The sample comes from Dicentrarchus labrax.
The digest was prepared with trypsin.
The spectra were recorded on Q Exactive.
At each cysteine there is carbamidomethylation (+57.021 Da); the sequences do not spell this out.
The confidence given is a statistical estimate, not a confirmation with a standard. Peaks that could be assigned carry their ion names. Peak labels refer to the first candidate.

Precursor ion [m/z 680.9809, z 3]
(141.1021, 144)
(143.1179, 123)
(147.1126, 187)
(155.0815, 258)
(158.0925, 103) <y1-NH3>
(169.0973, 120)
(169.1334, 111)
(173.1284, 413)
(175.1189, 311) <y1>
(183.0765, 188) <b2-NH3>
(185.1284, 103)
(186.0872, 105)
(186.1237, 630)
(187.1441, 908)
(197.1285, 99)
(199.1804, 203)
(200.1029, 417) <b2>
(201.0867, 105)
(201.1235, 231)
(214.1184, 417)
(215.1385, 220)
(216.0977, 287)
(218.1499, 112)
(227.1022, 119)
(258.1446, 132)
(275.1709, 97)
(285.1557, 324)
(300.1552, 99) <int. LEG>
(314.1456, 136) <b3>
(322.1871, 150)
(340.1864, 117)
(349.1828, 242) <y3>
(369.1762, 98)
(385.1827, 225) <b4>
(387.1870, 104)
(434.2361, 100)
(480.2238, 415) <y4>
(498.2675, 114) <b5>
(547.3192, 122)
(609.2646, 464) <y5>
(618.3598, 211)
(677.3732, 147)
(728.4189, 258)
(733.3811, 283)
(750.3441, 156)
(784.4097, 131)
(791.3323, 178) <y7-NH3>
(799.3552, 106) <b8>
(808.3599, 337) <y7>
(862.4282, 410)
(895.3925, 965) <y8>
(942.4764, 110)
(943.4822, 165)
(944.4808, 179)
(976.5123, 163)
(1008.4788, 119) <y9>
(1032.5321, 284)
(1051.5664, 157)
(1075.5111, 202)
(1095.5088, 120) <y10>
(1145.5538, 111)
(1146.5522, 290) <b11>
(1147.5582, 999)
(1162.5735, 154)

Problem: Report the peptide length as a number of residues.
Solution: 19 residues long.

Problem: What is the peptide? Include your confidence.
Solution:
1. AQNALEGDFSISQAEMSSR [confident, 99%]

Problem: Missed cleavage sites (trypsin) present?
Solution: None present.

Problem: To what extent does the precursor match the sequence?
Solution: With a calculated m/z of 680.9812, the error comes to -0.5 ppm.

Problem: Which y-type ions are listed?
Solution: y1, y3, y4, y5, y7, y8, y9 and y10.